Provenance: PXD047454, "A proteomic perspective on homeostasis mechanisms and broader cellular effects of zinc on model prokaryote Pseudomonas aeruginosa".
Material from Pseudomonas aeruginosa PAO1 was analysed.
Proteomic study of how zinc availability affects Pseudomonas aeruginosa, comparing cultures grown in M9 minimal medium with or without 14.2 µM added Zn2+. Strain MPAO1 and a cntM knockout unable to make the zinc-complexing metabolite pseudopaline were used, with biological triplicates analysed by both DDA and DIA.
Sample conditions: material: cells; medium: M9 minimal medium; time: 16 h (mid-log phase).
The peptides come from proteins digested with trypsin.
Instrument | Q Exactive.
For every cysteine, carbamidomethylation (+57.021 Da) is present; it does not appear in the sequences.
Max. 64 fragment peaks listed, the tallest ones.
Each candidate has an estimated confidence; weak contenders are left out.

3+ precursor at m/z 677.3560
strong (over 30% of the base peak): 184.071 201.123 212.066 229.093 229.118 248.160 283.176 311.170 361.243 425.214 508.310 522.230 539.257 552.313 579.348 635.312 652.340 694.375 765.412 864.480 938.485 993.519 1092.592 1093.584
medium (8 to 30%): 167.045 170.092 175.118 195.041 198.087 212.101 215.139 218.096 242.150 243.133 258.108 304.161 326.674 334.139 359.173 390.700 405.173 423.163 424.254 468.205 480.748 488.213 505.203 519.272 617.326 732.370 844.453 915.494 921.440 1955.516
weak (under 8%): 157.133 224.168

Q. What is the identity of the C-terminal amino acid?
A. K, lysine.

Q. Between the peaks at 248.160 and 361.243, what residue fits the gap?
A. The spacing comes out at 113.083. That corresponds to leucine or isoleucine (L/I), residue mass 113.084.

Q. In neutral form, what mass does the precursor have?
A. That works out to 2029.046 Da: (m/z − 1.00728) × 3.

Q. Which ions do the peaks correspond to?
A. y2 +TK at 248.160, y3 +L at 361.243, y4 +F at 508.310, y5 +A at 579.348, y6 +D at 694.375, y7 +A at 765.412, y8 +V at 864.480, y9 +E at 993.519, y10 +V at 1092.592, b2 +NN at 229.093, b6 at 539.257, b7 +L at 652.340, y12-NH3 2+ at 617.326, y17-NH3 2+ at 844.453, b2-NH3 at 212.066, b5-NH3 at 423.163, b6-NH3 at 522.230, b7-NH3 at 635.312, b10-NH3 at 921.440, int. VE-CO at 201.123, int. NP at 212.101, int. LT at 215.139, int. VE at 229.118, int. LQ at 242.150, int. ADA at 258.108, int. PGGV at 311.170, int. DAF at 334.139, int. ADAF at 405.173, int. PGGVL at 424.254, int. PGGVLQ at 552.313

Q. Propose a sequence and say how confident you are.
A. {"NNPGGVLQSAVEVADAFLTK": "confident, 99%"}